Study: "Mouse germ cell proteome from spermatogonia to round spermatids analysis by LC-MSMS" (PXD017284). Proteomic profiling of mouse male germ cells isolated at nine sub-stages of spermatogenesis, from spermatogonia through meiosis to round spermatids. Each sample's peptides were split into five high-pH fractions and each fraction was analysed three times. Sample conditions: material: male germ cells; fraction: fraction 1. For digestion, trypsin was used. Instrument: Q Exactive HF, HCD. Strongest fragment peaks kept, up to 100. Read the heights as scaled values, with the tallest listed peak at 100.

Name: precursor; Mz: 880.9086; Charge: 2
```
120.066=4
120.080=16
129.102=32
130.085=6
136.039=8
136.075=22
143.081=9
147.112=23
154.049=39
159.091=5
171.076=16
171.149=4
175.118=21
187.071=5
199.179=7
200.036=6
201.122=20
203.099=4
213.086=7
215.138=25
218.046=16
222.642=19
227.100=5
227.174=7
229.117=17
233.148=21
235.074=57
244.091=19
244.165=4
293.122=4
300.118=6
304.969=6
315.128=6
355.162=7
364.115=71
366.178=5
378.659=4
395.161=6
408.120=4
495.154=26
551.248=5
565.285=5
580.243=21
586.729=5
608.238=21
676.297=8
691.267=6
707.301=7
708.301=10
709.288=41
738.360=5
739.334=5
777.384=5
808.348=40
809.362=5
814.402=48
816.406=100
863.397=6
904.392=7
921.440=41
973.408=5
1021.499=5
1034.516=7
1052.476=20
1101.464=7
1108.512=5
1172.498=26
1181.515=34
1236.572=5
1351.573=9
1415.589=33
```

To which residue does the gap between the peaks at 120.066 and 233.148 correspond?
A gap of 113.082 fits leucine or isoleucine (L/I), residue mass 113.084.

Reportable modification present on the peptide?
Modified: yes (oxidation on M2).

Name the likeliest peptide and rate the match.
SM(ox)EMLVEHQAQDILT
Confidence in the match: 99%
Competing matches: nothing close

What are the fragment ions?
y1 at 120.066 | y2 at 233.148 | b2 at 235.074 | b3 at 364.115 | b4 at 495.154 | b5 at 608.238 | b6 at 707.301 | b8 at 973.408 | b9 at 1101.464 | b10 at 1172.498 | b12 at 1415.589 | b12++ at 708.301 | y2-H2O at 215.138 | b2-CH4SO at 171.076 | b3-CH4SO at 300.118 | a5 at 580.243 | internal AQD at 315.128 | internal VEH at 366.178 | internal M(ox)EM at 408.120

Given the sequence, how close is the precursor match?
Calc. m/z 880.9133, error -5.3 ppm.

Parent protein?
26S proteasome non-ATPase regulatory subunit 13 (Psmd13, Q9WVJ2), residues 362 to 376.

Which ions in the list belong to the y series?
y1 and y2.